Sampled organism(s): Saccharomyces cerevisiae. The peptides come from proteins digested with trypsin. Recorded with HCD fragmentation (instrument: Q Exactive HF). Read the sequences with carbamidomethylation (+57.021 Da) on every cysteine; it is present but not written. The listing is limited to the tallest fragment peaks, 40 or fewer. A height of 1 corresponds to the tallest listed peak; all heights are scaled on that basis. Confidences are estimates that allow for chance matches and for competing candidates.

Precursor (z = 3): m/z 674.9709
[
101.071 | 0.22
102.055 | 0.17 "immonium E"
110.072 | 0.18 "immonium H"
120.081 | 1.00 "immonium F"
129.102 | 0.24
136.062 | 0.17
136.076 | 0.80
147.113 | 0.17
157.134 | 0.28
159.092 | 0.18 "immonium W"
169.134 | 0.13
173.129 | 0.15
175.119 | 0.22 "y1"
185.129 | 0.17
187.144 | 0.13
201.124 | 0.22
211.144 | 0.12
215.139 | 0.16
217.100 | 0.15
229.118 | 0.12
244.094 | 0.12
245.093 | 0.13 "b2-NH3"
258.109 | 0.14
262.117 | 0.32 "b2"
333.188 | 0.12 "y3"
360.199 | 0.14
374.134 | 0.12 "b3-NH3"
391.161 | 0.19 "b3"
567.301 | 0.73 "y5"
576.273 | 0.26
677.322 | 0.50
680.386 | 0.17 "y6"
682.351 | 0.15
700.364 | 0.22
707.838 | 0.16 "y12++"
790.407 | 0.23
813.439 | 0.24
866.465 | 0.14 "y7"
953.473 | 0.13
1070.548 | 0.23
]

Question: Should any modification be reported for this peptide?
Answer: No reportable modification.

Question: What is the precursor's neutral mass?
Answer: 2021.891 Da; that is (m/z − 1.00728) times 3.

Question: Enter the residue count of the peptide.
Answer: The peptide is 17 residues long.

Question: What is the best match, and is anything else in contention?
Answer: {"FNEMSPGSCFWLPHGTR": "99%"}

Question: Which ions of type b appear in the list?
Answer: b2 and b3.

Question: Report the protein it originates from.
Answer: Threonine--tRNA ligase, cytoplasmic (THS1, P04801), residues 342 to 358.

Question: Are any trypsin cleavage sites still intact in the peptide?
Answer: No missed sites.